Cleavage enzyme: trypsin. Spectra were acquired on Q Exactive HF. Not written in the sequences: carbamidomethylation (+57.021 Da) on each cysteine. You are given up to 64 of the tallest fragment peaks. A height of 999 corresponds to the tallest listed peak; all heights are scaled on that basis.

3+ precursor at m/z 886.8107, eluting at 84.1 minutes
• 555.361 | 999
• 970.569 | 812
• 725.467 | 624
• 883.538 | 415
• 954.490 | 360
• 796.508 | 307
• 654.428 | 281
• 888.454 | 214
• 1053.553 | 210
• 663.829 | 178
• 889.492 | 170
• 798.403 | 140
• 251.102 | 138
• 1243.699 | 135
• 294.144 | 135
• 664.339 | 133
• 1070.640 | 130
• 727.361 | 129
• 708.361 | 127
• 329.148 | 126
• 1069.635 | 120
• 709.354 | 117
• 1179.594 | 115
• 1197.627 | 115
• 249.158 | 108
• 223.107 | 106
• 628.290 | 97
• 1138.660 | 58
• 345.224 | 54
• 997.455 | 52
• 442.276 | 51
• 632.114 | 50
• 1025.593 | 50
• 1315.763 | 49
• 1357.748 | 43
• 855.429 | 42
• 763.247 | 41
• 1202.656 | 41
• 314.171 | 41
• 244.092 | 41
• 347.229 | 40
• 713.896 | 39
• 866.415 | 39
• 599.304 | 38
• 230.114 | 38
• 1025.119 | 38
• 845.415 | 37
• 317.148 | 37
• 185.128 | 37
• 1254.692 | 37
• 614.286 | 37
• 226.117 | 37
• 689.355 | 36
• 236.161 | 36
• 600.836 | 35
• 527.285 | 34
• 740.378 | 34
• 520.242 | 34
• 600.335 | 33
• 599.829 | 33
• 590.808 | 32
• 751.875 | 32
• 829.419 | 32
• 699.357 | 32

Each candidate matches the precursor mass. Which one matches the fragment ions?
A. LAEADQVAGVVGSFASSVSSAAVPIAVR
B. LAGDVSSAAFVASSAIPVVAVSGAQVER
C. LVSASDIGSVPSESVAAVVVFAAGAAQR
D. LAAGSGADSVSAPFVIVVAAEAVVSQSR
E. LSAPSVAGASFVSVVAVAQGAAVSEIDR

It is A, LAEADQVAGVVGSFASSVSSAAVPIAVR. b and y ions matched to peaks: 19 for A, 1 for B, 0 for C, 2 for D and 0 for E.

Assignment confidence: 99%
Annotated peaks:
ion	m/z
y3 +AVR	345.224
y5 +PI	555.361
y6 +V	654.428
y7 +A	725.467
y8 +A	796.508
y9 +S	883.538
y9^2	442.276
y10 +S	970.569
y11 +V	1069.635
y13 +SS	1243.699
b2 +LA	185.128
b3 +E	314.171
b6 +ADQ	628.290
b7 +V	727.361
b8 +A	798.403
b9 +G	855.429
b10 +V	954.490
b11 +V	1053.553
b13 +GS	1197.627
y12-18	1138.660
b7-18	709.354
b13-18	1179.594
internal SAA	230.114
internal DQ	244.092
internal SSAA	317.148
y11 M+1	1070.640